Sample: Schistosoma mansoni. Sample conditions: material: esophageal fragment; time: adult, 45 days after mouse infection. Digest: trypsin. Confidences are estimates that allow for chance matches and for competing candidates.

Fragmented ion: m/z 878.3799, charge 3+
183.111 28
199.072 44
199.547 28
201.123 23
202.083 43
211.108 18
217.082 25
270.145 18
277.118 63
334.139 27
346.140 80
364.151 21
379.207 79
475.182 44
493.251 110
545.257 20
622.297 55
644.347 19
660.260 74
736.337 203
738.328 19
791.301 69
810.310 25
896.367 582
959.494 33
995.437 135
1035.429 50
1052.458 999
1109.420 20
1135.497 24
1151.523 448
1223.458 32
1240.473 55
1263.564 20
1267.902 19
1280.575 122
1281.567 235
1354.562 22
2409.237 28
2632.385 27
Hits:
- ESFEGQMTESNIEVGVC[Carbamidomethyl]NENGFR: 0.99
Modified residues: carbamidomethylation on C17
Theoretical neutral mass: 2632.1170 Da
Intensity explained: 85%
Cleavages seen: 12 of 22
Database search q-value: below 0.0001
Species: Schistosoma mansoni
Precursor neutral mass: 2632.118 Da
Residues whose order the peaks leave open: E1-S2, E4-N11, G21-R23
Identified fragments: 379.21 [y3]; 493.25 [y4]; 622.30 [y5]; 736.34 [y6]; 896.37 [y7]; 995.44 [y8]; 1052.46 [y9]; 1151.52 [y10]; 1280.58 [y11]; 1135.50 [y20(2+)]; 217.08 [b2]; 364.15 [b3]; 1240.47 [b11]; 1035.43 [y9-NH3]; 199.07 [b2-H2O]; 346.14 [b3-H2O]; 475.18 [b4-H2O]; 660.26 [b6-H2O]; 791.30 [b7-H2O]; 1223.46 [b11-NH3]; 202.08 [SN internal]; 277.12 [FE internal]; 334.14 [FEG internal]